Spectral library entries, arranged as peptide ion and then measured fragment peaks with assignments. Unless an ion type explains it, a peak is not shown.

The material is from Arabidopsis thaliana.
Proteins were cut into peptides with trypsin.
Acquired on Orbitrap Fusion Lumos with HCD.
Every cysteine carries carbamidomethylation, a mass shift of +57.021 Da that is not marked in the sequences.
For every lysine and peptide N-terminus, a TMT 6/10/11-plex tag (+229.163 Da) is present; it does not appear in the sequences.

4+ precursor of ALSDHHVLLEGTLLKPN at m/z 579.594
110.071 (int. 27.20) <imm. H>
133.061 (int. 6.22) <y1>
213.087 (int. 14.56) <y2-17>
230.114 (int. 100.00) <y2>
230.170 (int. 64.60) <tag ion>
275.125 (int. 3.17) <int. HH>
377.208 (int. 3.90) <b5^2>
436.734 (int. 6.71) <b6-18^2>
445.738 (int. 66.41) <b6^2>
455.319 (int. 8.43) <int. KP>
471.350 (int. 15.82) <int. LK>
486.269 (int. 6.79) <b7-18^2>
495.273 (int. 64.89) <b7^2>
542.808 (int. 3.75) <b8-18^2>
551.815 (int. 48.78) <b8^2>
584.434 (int. 6.90) <int. LLK>
587.372 (int. 9.47) <y3>
608.357 (int. 17.80) <b9^2>
616.351 (int. 36.35) <b4>
663.874 (int. 2.88) <b10-18^2>
672.878 (int. 21.51) <b10^2>
685.482 (int. 4.43) <int. TLLK>
696.086 (int. 5.04) <b15^3>
700.455 (int. 7.01) <y4>
701.389 (int. 10.62) <b11^2>
725.413 (int. 3.42) <a5>
742.907 (int. 36.55) <b12-18^2>
751.912 (int. 6.46) <b12^2>
752.412 (int. 7.64) <b12^2+i>
753.410 (int. 48.36) <b5>
799.449 (int. 3.69) <b13-18^2>
890.468 (int. 4.88) <b6>
989.532 (int. 3.88) <b7>
Conf.: 85%
Alternative assignments: ALSDHHVILEGTLLKPN 10%